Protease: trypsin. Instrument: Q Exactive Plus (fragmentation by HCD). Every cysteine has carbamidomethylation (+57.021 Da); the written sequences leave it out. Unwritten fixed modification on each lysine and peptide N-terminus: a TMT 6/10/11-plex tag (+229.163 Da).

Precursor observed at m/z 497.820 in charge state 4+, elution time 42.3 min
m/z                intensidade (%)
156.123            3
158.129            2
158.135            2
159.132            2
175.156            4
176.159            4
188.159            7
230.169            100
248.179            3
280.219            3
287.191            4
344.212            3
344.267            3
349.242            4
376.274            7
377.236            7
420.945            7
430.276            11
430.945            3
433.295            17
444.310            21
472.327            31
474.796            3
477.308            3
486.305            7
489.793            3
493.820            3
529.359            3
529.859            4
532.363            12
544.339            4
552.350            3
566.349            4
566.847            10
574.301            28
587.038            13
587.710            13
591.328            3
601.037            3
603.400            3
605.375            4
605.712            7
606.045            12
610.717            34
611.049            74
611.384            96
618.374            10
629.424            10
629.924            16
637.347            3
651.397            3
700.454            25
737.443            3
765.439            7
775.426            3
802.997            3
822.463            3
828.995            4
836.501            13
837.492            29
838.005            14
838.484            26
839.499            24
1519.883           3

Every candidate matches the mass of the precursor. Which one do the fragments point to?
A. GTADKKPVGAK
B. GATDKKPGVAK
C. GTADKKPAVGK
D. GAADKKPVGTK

C; GTADKKPAVGK.

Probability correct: 99%
Annotated peaks: 230.169 cleaved tag; 287.191 b1; 376.274 y1; 430.276 b6^3; 433.295 y2; 472.327 y7^3; 486.305 b8^3; 529.359 y6^2; 529.859 y6^2+i; 532.363 y3; 574.301 b4; 603.400 y4; 700.454 y5